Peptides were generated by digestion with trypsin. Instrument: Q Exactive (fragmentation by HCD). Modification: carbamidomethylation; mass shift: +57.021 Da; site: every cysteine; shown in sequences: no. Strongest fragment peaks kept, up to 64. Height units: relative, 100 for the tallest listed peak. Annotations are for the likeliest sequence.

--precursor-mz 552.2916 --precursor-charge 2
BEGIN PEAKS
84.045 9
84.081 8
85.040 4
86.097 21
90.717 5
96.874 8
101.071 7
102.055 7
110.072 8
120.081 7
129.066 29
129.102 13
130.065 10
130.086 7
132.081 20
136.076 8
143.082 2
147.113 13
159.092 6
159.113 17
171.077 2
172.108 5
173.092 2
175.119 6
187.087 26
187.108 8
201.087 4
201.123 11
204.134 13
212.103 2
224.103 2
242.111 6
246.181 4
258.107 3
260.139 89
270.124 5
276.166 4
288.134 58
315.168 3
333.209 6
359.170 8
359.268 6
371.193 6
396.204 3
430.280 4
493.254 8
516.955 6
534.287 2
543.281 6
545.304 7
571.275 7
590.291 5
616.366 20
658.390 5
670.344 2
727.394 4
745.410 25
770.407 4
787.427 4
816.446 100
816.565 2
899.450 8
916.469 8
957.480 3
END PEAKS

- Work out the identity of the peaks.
  147.113 -> y1, 246.181 -> y2, 359.268 -> y3, 616.366 -> y6, 745.410 -> y7, 816.446 -> y8, 288.134 -> b2, 359.170 -> b3, 129.102 -> y1-H2O, 130.086 -> y1-NH3, 727.394 -> y7-H2O, 493.254 -> y9-NH3^2, 270.124 -> b2-H2O, 260.139 -> a2, 543.281 -> precursor-H2O^2, 101.071 -> internal GA-CO, 129.066 -> internal GA, 173.092 -> internal AE-CO, 201.087 -> internal AE, 258.107 -> internal AEG, 371.193 -> internal GAEL, 84.045 -> immonium E-H2O, 84.081 -> immonium K-NH3, 86.097 -> immonium L/I, 102.055 -> immonium E, 159.092 -> immonium W

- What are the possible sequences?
  TWAEGAELVK
Assignment confidence: near certain, 99%